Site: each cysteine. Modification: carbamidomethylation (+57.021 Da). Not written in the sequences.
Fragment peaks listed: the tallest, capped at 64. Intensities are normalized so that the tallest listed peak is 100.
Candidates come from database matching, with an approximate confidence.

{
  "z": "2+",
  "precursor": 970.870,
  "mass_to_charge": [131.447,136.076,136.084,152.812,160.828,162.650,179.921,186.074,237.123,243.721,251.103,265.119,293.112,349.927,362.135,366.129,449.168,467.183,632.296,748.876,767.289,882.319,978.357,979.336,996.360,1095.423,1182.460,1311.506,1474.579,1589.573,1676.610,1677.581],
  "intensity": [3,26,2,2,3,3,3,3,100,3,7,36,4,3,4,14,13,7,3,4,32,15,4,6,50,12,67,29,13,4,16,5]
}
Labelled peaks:
ion	m/z
Y immonium	136.076
a2+	237.123
int YS	251.103
b2+	265.119
int YSD	366.129
b4-H2O+	449.168
b4+	467.183
y12+	1474.579
y13+	1589.573
y14+	1676.610
Best candidate: TYSDSSVECMHCDHGR
Est. probability: 0.60

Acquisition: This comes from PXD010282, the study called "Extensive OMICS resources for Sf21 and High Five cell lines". Organisms in this study: Spodoptera frugiperda and Trichoplusia ni. Protein cleavage by trypsin. The peak lists were processed by MaxQuant, which moves fragments of known charge to their 1+ m/z.